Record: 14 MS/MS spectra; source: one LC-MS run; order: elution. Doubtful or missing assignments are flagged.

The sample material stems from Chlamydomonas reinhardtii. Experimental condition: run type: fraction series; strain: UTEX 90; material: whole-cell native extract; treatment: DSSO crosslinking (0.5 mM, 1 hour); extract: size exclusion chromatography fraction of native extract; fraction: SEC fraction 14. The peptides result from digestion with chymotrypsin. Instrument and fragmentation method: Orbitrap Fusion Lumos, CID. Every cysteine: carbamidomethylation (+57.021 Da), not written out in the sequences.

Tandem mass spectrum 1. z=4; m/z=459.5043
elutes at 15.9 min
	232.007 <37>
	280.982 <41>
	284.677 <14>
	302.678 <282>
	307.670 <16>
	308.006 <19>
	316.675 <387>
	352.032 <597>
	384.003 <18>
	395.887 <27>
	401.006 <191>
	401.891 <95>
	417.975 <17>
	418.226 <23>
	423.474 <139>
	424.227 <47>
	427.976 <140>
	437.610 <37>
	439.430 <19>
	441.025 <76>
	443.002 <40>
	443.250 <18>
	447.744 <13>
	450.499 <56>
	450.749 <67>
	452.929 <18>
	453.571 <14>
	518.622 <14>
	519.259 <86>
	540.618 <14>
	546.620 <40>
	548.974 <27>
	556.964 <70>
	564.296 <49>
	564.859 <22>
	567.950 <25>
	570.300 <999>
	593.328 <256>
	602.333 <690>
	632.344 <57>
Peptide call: KVSM(ox)GLPTTGSVEEKKK
Match probability: 0.60
Ions assigned:
  307.67 b(6)-H2O++
  316.68 b(6)++
  401.89 y(11)+++
  519.26 b(5)
  593.33 y(11)-H2O++
  602.33 y(11)++
  632.34 b(6)

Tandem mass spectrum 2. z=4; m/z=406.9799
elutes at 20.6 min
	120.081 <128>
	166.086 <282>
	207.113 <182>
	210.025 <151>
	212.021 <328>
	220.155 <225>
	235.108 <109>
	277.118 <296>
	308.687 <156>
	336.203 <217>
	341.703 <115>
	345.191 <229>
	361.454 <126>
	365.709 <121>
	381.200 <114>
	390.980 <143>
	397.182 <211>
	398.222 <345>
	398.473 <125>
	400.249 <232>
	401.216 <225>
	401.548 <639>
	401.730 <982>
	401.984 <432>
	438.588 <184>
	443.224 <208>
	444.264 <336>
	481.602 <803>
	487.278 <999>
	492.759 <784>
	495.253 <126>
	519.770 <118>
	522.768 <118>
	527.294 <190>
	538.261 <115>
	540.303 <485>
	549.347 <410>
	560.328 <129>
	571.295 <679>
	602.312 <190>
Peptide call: KKAGVPPM(ox)RHLVEF
Match probability: 0.90
Modifications: oxidation on M8
Precursor error: -0.9 ppm
Species: Chlamydomonas reinhardtii
Ions assigned:
  120.08 immonium F
  166.09 y(1)
  277.12 y(2)-H2O
  381.20 y(9)+++
  390.98 parent-CH4SO++++
  444.26 b(12)+++
  487.28 b(13)+++
  522.77 y(8)++
  571.30 y(9)++

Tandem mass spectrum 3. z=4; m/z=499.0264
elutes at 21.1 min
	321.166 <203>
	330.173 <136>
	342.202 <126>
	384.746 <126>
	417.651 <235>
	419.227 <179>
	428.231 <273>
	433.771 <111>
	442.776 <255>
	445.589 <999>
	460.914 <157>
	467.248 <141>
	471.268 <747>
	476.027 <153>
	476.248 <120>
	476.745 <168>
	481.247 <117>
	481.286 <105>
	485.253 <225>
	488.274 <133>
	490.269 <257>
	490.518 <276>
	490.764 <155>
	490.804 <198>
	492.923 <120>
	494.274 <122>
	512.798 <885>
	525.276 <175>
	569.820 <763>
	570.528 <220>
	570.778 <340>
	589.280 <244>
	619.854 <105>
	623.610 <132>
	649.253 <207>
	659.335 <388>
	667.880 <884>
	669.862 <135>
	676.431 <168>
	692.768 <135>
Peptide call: KKEDGTPVNPAVPDRRTL
Match probability: 0.60
Ions assigned:
  321.17 b(6)-H2O++
  330.17 b(6)++
  342.20 y(9)+++
  419.23 b(8)-H2O++
  428.23 b(8)++
  445.59 y(12)+++
  476.25 b(9)-H2O++
  476.75 b(9)-NH3++
  485.25 b(9)++
  512.80 y(9)++
  569.82 y(10)++
  659.34 b(6)
  667.88 y(12)++

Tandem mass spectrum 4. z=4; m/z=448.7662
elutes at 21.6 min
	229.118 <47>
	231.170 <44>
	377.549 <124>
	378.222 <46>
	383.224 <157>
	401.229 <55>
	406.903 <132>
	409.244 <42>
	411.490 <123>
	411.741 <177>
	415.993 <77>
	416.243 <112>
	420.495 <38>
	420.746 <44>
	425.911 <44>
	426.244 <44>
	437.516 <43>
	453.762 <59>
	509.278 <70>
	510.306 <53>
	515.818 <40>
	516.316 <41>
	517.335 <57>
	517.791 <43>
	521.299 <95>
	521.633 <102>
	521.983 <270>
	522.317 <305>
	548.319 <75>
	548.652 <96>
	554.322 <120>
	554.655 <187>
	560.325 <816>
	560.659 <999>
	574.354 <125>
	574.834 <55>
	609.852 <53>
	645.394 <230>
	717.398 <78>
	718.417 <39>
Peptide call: IDKVGAGKHIQAGASKVL
Match probability: 0.99
Modifications: none
Precursor error: -0.5 ppm
Species: Chlamydomonas reinhardtii
Ions assigned:
  229.12 b(2)
  231.17 y(2)
  378.22 y(8)-H2O++
  383.22 b(11)+++
  406.90 b(12)+++
  420.50 y(17)++++
  420.75 y(17)++++ iso1
  425.91 b(13)+++
  426.24 b(13)+++ iso1
  453.76 b(9)++
  510.31 b(10)++
  517.34 y(5)
  521.30 b(16)+++
  521.63 b(16)+++ iso1
  521.98 y(16)+++
  522.32 y(16)+++ iso1
  554.32 b(17)+++
  554.66 b(17)+++ iso1
  560.33 y(17)+++
  560.66 y(17)+++ iso1
  574.35 y(6)
  609.85 b(12)++
  645.39 y(7)
  717.40 b(15)++
  718.42 y(15)++

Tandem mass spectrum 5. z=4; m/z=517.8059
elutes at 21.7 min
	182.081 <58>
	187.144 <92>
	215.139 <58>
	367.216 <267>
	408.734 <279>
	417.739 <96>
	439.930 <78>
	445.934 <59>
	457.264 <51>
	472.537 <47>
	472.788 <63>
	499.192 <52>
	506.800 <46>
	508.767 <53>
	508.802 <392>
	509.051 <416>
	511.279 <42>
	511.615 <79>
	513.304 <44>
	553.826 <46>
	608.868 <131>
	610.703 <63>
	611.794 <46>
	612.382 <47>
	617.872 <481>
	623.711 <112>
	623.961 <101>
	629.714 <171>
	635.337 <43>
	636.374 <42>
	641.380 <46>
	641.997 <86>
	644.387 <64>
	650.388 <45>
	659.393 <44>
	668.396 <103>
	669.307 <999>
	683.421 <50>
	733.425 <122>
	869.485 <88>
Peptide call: HTKSNAVRIVKTPGGKLVY
Match probability: 0.90
Modifications: none
Precursor error: -0.4 ppm
Species: Chlamydomonas reinhardtii
Ions assigned:
  182.08 y(1)
  408.73 y(8)-H2O++
  417.74 y(8)++
  445.93 b(12)+++
  513.30 parent-H2O++++
  553.83 b(10)++
  608.87 b(11)-H2O++
  610.70 y(17)+++
  617.87 b(11)++
  629.71 b(18)+++
  636.37 y(6)
  644.39 y(18)+++
  659.39 b(12)-H2O++
  668.40 b(12)++
  733.43 y(7)

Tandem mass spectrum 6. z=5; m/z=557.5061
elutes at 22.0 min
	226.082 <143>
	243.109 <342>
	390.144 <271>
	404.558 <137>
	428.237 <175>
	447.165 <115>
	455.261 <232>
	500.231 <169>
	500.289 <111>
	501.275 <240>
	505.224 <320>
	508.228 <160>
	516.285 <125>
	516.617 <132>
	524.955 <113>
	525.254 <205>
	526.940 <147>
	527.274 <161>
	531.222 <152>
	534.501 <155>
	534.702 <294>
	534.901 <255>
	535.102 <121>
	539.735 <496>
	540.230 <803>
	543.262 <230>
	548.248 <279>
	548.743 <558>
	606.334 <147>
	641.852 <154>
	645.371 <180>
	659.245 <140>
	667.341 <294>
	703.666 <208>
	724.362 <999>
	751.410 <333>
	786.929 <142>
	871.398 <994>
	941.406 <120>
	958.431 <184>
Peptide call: DNRTRKTNPKAPDFVRKDDRAVAL
Match probability: 0.60
Ions assigned:
  404.56 b(10)+++
  428.24 b(11)+++
  501.28 y(13)+++
  524.96 y(14)+++
  534.50 y(23)^5
  534.70 y(23)^5 iso1
  534.90 y(23)^5 iso2
  535.10 y(23)^5 iso3
  606.33 b(10)++
  641.85 b(11)++
  645.37 y(11)++
  751.41 y(13)++
  786.93 y(14)++

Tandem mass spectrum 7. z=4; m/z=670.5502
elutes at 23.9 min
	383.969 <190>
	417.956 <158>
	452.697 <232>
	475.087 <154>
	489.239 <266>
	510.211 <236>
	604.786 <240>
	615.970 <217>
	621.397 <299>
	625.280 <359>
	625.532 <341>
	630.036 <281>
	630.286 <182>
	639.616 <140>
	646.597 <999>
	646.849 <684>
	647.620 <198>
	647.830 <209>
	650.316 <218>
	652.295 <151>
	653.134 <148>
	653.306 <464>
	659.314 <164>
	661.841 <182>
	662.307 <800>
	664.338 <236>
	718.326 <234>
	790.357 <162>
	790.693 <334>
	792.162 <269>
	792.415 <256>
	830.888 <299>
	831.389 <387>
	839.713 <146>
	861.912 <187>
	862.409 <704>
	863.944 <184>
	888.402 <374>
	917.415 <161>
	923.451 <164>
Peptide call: VRNYEEAAAAREAGGDDGEGGRHEY
Match probability: 0.90
Modifications: none
Precursor error: +0.4 ppm
Species: Chlamydomonas reinhardtii
Ions assigned:
  452.70 y(8)++
  510.21 y(9)++
  630.29 y(19)+++
  718.33 y(6)
  790.36 b(23)+++
  790.69 b(23)+++ iso1
  830.89 b(16)++
  831.39 b(16)++ iso1
  862.41 b(7)
  888.40 b(17)++

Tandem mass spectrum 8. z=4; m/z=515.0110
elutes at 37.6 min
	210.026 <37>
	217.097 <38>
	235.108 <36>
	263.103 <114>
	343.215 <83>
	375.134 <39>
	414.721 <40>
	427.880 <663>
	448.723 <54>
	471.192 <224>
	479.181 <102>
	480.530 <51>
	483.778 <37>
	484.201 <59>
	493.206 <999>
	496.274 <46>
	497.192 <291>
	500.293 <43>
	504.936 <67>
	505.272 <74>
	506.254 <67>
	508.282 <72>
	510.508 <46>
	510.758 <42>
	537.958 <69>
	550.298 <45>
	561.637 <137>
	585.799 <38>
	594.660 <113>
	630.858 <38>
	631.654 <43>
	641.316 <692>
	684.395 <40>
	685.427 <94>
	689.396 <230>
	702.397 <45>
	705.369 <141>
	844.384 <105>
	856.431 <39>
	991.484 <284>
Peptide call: CDVAVASVEHTQRGGPVKF
Match probability: 0.60
Ions assigned:
  375.13 b(3)
  504.94 y(14)+++
  505.27 y(14)+++ iso1
  510.51 parent-H2O++++
  510.76 parent-NH3++++
  537.96 y(15)+++
  561.64 y(16)+++
  594.66 y(17)+++

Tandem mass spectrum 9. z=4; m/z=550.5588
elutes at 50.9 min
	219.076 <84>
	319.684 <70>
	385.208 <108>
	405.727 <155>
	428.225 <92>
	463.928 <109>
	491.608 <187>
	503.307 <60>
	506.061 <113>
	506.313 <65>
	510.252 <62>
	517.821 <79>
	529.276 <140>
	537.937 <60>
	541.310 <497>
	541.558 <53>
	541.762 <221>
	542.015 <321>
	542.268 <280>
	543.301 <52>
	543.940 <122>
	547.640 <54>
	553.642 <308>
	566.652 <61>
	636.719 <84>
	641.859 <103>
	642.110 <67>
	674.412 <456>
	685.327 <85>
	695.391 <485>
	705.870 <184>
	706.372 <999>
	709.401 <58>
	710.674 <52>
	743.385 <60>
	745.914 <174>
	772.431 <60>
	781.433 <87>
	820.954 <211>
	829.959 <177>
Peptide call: ERAALPATPEEERKKLLTF
Match probability: 0.90
Modifications: none
Precursor error: +0.1 ppm
Species: Chlamydomonas reinhardtii
Ions assigned:
  319.68 b(6)++
  405.73 b(8)++
  428.23 b(4)
  463.93 y(11)+++
  517.82 y(8)++
  541.31 b(5)
  553.64 y(14)+++
  695.39 y(11)++
  709.40 b(7)
  745.91 y(12)++
  772.43 y(13)-H2O++
  781.43 y(13)++
  820.95 y(14)-H2O++
  829.96 y(14)++

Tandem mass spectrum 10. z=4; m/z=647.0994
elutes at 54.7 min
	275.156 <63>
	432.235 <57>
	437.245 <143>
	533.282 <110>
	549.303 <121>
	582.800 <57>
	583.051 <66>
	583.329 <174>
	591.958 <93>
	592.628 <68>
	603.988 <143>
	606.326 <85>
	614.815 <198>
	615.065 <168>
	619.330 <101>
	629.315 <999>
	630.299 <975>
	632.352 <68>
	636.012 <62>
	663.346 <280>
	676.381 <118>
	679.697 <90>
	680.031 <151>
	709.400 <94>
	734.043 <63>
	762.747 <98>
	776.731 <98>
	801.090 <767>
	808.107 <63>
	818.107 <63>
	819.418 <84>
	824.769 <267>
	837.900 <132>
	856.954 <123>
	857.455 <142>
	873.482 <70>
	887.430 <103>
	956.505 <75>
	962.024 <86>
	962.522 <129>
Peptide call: IADCVTEQNKVNKVLPIGGPSKAF
Match probability: 0.90
Modifications: only the fixed ones
Precursor error: +0.1 ppm
Species: Chlamydomonas reinhardtii
Ions assigned:
  275.16 y(5)++
  437.25 y(9)++
  549.30 y(5)
  603.99 b(16)+++
  606.33 y(6)
  663.35 y(7)
  676.38 y(19)+++
  679.70 b(19)+++
  680.03 b(19)+++ iso1
  709.40 y(20)+++
  762.75 y(21)+++
  801.09 y(22)+++
  824.77 y(23)+++
  856.95 b(15)++
  857.46 b(15)++ iso1
  873.48 y(9)
  962.02 b(17)++
  962.52 b(17)++ iso1

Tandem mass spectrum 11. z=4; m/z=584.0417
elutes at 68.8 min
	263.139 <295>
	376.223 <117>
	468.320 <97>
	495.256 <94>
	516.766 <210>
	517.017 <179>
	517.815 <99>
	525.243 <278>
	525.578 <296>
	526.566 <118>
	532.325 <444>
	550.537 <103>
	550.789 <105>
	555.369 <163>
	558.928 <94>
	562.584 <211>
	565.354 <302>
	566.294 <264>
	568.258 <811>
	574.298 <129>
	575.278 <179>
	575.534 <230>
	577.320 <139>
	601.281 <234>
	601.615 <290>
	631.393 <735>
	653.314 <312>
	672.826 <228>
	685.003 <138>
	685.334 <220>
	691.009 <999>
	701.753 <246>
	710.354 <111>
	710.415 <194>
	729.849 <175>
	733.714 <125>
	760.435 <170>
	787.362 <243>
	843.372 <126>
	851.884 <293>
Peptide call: KERLPDDM(ox)LTENDEVRLPF
Match probability: 0.90
Modifications: oxidation on M8
Precursor error: +0.3 ppm
Species: Chlamydomonas reinhardtii
Ions assigned:
  263.14 y(2)
  376.22 y(3)
  495.26 y(8)++
  525.24 b(13)+++
  525.58 b(13)+++ iso1
  532.33 y(4)
  568.26 b(14)+++
  601.28 b(15)+++
  601.62 b(15)+++ iso1
  631.39 y(5)
  653.31 b(16)+++
  672.83 b(11)++
  691.01 b(17)+++
  729.85 b(12)++
  760.44 y(6)
  787.36 b(13)++
  843.37 b(14)-NH3++
  851.88 b(14)++

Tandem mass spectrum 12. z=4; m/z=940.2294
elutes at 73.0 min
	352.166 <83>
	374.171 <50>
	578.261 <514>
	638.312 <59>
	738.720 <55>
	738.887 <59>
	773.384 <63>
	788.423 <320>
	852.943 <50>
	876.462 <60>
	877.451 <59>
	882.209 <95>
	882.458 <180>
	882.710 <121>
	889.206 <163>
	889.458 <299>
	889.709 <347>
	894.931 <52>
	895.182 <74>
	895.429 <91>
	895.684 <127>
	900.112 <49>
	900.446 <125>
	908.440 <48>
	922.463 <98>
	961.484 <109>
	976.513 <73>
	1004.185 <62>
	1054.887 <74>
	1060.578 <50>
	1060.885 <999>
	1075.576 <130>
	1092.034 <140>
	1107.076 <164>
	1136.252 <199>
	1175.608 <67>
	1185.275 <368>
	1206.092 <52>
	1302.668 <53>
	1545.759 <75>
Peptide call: YVERSEIVVGSKEVPPKEGEPTGDDAIKGIPEFW
Match probability: 0.90
Modifications: none
Precursor error: -0.0 ppm
Species: Chlamydomonas reinhardtii
Ions assigned:
  352.17 y(2)
  374.17 b(3)-H2O
  578.26 y(4)
  638.31 int. PPKEGE
  738.89 b(13)++
  773.38 y(14)++
  788.42 b(14)++
  876.46 y(7)
  900.11 b(25)+++
  900.45 b(25)+++ iso1
  961.48 b(27)+++
  976.51 b(8)
  1004.19 b(28)+++
  1060.58 y(9)
  1060.89 b(30)+++
  1075.58 b(9)
  1092.03 y(20)++
  1107.08 b(20)++
  1136.25 b(32)+++
  1175.61 y(10)
  1185.28 b(33)+++
  1206.09 y(22)++
  1545.76 y(14)

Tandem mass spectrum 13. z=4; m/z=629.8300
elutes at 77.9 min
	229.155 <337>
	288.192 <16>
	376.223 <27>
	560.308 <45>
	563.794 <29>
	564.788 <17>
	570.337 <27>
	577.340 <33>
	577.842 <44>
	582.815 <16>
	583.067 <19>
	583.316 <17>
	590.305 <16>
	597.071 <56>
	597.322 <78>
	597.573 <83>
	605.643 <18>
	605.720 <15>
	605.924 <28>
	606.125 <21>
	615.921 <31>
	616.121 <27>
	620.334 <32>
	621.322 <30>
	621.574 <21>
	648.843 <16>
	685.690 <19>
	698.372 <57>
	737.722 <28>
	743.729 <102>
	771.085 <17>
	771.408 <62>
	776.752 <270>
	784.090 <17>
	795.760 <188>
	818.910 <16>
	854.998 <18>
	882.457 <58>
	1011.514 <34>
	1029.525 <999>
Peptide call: QKKLNDVADVNQIM(ox)AEIQRTW
Match probability: 0.60
Ions assigned:
  590.31 y(4)
  685.69 b(18)+++
  737.72 b(19)+++
  771.41 b(20)+++

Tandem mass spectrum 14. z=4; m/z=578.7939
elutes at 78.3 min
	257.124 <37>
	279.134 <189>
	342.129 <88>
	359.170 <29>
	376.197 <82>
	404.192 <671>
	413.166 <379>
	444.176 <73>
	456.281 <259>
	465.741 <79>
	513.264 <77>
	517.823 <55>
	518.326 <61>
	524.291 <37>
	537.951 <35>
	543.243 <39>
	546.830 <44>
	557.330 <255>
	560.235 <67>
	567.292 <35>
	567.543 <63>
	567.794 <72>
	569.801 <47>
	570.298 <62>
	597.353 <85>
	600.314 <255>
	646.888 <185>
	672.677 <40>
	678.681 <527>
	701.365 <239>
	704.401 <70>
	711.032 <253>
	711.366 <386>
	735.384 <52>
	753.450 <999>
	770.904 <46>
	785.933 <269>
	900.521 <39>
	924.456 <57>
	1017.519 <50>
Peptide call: KTTFDDHLLIIGDAAGHIDPY
Match probability: 0.90
Modifications: none
Precursor error: -0.8 ppm
Species: Chlamydomonas reinhardtii
Ions assigned:
  279.13 y(2)
  537.95 b(15)+++
  678.68 b(19)+++
  711.03 b(20)+++
  711.37 b(20)+++ iso1
  735.38 b(13)++
  770.90 b(14)++
  1017.52 b(19)++